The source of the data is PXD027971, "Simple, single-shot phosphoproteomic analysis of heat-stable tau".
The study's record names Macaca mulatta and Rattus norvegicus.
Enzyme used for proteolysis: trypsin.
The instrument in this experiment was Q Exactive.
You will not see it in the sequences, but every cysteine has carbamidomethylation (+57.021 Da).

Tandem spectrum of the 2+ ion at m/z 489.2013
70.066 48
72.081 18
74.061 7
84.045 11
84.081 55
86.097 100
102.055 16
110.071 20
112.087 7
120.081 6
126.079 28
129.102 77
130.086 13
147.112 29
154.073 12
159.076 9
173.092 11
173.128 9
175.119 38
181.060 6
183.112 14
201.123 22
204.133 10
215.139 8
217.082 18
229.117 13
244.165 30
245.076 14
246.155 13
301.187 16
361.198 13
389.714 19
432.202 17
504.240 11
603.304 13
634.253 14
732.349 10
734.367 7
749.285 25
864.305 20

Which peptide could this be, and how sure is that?
LDDSDCPR
Chance of being right: 99%

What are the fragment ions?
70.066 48 immonium P
72.081 18 unknown
74.061 7 unknown
84.045 11 unknown
84.081 55 unknown
86.097 100 immonium L/I
102.055 16 unknown
110.071 20 unknown
112.087 7 immonium R-NH3
120.081 6 unknown
126.079 28 unknown
129.102 77 unknown
130.086 13 unknown
147.112 29 unknown
154.073 12 unknown
159.076 9 unknown
173.092 11 unknown
173.128 9 unknown
175.119 38 y(1)
181.060 6 unknown
183.112 14 unknown
201.123 22 a(2)
204.133 10 unknown
215.139 8 unknown
217.082 18 unknown
229.117 13 b(2)
244.165 30 unknown
245.076 14 unknown
246.155 13 unknown
301.187 16 unknown
361.198 13 unknown
389.714 19 unknown
432.202 17 y(3)
504.240 11 unknown
603.304 13 unknown
634.253 14 y(5)
732.349 10 unknown
734.367 7 unknown
749.285 25 y(6)
864.305 20 y(7)